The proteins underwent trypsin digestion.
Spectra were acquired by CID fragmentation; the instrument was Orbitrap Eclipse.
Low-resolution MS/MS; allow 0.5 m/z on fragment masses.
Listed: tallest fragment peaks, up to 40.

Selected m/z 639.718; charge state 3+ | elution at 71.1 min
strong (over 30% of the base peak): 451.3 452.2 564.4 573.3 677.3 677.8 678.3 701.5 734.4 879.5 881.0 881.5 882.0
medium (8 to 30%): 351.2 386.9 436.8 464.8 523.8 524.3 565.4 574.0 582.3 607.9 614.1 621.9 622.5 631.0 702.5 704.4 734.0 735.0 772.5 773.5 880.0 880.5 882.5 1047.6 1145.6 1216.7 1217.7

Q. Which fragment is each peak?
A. 451.3 -> y(1), 564.4 -> y(2), 701.5 -> y(3), 351.2 -> y(3) 2+, 772.5 -> y(4), 386.9 -> y(4) 2+, 464.8 -> y(6) 2+, 607.9 -> y(9) 2+, 704.4 -> b(4), 523.8 -> b(8) 2+, 1145.6 -> b(9), 573.3 -> b(9) 2+, 1216.7 -> b(10), 677.8 -> b(11) 2+, 734.0 -> b(12) 2+, 436.8 -> b(6)-H2O 2+ or y(5) 2+, 452.2 -> y(1) isotope, 565.4 -> y(2) isotope

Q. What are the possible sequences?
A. [TMTpro]-GNLDSVVGVAHIK[TMTpro], 0.99

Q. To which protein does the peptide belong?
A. Membrane protein (KY5_0393, A0A291Q105), residues 256 to 268.

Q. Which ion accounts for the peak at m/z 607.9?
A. Ion: y(9) 2+. m/z: 607.9. Corresponds to the last 9 residues (SVVGVAHIK), charge 2+.